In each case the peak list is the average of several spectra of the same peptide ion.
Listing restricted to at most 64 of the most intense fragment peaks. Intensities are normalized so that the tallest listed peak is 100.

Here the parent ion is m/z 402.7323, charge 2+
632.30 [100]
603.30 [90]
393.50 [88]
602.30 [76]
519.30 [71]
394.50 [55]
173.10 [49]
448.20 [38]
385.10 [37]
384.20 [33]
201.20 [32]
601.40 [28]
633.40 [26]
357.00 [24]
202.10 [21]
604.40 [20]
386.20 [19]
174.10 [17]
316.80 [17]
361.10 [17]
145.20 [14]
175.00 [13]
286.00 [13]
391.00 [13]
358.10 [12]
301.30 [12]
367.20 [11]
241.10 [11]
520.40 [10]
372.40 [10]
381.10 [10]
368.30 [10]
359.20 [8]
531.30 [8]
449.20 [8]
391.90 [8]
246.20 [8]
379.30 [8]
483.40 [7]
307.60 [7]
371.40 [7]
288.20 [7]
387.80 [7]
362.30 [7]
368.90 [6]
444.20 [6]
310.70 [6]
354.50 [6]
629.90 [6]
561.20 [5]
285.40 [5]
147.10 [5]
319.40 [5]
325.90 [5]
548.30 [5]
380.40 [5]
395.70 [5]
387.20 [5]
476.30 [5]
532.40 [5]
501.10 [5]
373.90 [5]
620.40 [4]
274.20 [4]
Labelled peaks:
ion	m/z
y2	274.20
y3	361.10
y4	448.20
y5	519.30
y6	632.30
y6++	316.80
b2	173.10
b3	286.00
b4	357.00
b5	444.20
b6	531.30
y5-H2O	501.10
a2	145.20
prec-H2O++	393.50
y4 isotope	449.20
y5 isotope	520.40
y6 isotope	633.40
Potential peptides:
#1 TALASSVR (very high, 99%)
PTMs: none | Elemental formula: C33H61N11O12 | Cleavages seen: 5 of 7

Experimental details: The sample was sourced from Escherichia coli. Frag. method: CID. Fragment tolerance: 0.5 m/z.